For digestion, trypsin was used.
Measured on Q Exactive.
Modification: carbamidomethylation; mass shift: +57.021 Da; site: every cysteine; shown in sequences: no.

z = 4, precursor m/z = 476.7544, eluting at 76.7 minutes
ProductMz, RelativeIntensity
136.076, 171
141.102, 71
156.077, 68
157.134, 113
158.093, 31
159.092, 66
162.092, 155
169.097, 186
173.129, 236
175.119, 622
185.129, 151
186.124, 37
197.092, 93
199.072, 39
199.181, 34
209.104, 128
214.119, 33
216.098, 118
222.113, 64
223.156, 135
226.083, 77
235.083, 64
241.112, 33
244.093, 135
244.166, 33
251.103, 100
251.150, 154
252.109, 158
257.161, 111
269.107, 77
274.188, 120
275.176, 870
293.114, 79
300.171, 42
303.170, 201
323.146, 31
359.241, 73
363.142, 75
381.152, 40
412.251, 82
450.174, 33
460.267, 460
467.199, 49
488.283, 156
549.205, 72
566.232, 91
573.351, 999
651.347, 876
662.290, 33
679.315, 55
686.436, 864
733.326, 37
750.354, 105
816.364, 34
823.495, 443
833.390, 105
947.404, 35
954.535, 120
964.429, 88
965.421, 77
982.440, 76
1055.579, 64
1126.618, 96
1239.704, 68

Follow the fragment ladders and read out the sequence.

The precursor sits at m/z 476.7544 with charge 4+, so the neutral mass is 1902.988 Da.

The y series is read from the C-terminus and starts from water plus a proton (19.018):
y1 175.119: +156.101 = R
y2 274.188: +99.069 = V
y3 460.267: +186.079 = W
y4 573.351: +113.084 = L/I
y5 686.436: +113.085 = L/I
y6 823.495: +137.059 = H
y7 954.535: +131.040 = M
y8 1055.579: +101.044 = T
y9 1126.618: +71.039 = A
y10 1239.704: +113.086 = L/I
Delta mass, final y ion to intact peptide (MH+): 664.29 = a gap of unknown composition

Putting the steps together: {664.29}LATMHLLWVR. This is not a full sequence. I and L are not distinguished.

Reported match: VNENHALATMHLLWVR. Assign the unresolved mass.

664.29 = VNENHA (calculated 664.293)
The whole peptide comes to 1902.989 Da, against 1902.988 measured.

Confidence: confident
Labelled peaks:
ion	m/z
internal AL-CO	157.134
y1-NH3	158.093
Imm-W	159.092
y1	175.119
internal AL	185.129
a2	186.124
b2-NH3	197.092
internal HA	209.104
b2	214.119
internal NE-CO	216.098
internal HL-CO	223.156
internal NE-H2O	226.083
internal MH-CO	241.112
internal NE	244.093
internal HL	251.150
internal NH	252.109
y2-NH3	257.161
internal MH	269.107
y2	274.188
internal LW	300.171
internal NHA	323.146
internal ENH-H2O	363.142
internal ENH	381.152
y6++	412.251
y3	460.267
y4	573.351
y5	686.436
y6	823.495
y7	954.535
y8	1055.579
y9	1126.618
y10	1239.704